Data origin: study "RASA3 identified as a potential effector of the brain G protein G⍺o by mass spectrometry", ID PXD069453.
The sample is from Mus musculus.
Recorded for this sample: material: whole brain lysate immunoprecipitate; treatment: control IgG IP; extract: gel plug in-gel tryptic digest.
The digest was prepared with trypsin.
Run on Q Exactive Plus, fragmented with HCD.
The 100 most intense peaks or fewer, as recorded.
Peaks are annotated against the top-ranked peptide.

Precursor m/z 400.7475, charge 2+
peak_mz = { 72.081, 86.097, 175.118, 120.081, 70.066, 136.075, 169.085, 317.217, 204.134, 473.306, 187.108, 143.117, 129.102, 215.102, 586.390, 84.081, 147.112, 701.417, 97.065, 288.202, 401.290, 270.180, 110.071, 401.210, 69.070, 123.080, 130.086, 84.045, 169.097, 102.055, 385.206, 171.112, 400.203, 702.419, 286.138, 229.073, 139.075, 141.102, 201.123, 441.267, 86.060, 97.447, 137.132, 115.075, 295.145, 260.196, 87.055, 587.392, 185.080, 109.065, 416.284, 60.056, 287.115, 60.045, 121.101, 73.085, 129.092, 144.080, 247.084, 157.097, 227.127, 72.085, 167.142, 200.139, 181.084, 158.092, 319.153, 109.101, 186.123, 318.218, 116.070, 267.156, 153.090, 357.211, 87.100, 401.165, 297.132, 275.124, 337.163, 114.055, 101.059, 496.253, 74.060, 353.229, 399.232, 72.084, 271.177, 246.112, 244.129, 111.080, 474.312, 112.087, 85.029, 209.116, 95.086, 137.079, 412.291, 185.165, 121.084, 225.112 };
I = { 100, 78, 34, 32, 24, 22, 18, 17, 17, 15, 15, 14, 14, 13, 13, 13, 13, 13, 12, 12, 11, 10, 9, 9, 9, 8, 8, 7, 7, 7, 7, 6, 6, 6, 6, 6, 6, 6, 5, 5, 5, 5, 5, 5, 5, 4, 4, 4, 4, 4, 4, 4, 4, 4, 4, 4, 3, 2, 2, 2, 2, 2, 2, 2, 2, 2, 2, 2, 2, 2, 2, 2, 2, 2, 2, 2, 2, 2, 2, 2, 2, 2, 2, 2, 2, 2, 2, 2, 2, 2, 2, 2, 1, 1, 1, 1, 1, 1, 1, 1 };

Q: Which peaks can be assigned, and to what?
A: 147.112 is y1 +K | 204.134 is y2 +G | 317.217 is y3 +L | 416.284 is y4 +V | 473.306 is y5 +G | 586.390 is y6 +L | 701.417 is y7 +D | 215.102 is b2 +VD | 385.206 is b4 +LG | 129.102 is y1-H2O | 130.086 is y1-NH3 | 186.123 is y2-H2O | 187.108 is a2 | 357.211 is a4 | 143.117 is int LG-CO | 157.097 is int GV | 171.112 is int LG | 270.180 is int LGV | 286.138 is int DLG | 72.081 is imm(V) | 84.081 is imm(K-NH3) | 86.097 is imm(L/I) | 73.085 is imm(V) M+1 | 87.100 is imm(L/I) M+1 | 318.218 is y3 M+1 | 474.312 is y5 M+1 | 587.392 is y6 M+1 | 702.419 is y7 M+1

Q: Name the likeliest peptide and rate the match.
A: VDLGVLGK, probability 0.99

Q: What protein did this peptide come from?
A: Phosphoglucomutase-1 (Pgm1, Q9D0F9), residues 165 to 172.

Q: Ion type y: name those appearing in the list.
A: y1, y2, y3, y4, y5, y6 and y7.